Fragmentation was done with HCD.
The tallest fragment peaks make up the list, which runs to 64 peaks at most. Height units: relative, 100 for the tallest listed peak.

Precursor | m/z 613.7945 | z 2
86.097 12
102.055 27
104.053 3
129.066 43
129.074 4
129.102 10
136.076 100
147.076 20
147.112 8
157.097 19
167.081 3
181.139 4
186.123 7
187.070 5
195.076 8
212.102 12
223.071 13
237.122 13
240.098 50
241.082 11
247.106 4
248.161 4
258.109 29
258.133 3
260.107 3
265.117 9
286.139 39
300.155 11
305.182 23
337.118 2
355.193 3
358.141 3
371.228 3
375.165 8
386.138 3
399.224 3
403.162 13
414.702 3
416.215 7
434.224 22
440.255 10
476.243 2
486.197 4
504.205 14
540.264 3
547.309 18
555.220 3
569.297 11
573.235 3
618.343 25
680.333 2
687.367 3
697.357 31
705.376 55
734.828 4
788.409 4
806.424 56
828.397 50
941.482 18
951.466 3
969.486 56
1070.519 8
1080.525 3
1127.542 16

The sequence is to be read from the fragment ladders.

The precursor ion at m/z 613.7945 carries charge 2+, so its neutral mass is 1225.574 Da.

y ions in order from the C-terminus, measured from water plus a proton (19.018):
y1 147.112: +128.094 = K
y2 248.161: +101.049 = T
y3 305.182: +57.021 = G
y4 434.224: +129.042 = E
y5 547.309: +113.085 = L/I
y6 618.343: +71.034 = A
y7 705.376: +87.033 = S
y8 806.424: +101.048 = T
y9 969.486: +163.062 = Y
Subtract the last y ion from the whole peptide (MH+): 257.10 = a gap consistent with C(+57.02) + P, or E + Q

From these steps alone: [257.10 Da]YTSALEGTK. Any L could be I.

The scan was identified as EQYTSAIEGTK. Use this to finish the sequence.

257.10 Da is EQ, whose residues add up to 257.101.
Total: 1225.583 Da calculated, 1225.574 Da from the precursor.

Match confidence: 90%
Ion assignments: 86.097 imm. L/I | 102.055 a1 | 129.102 y1-H2O | 136.076 imm. Y | 147.112 y1 | 187.070 int EG | 237.122 int YT-CO | 240.098 b2-H2O | 241.082 b2-NH3 | 247.106 int YT-H2O | 248.161 y2 | 258.109 b2 | 265.117 int YT | 300.155 int IEG | 305.182 y3 | 403.162 b3-H2O | 416.215 y4-H2O | 434.224 y4 | 476.243 y9-H2O²⁺ | 504.205 b4-H2O | 547.309 y5 | 618.343 y6 | 687.367 y7-H2O | 705.376 y7 | 788.409 y8-H2O | 806.424 y8 | 969.486 y9 | 1080.525 y10-NH3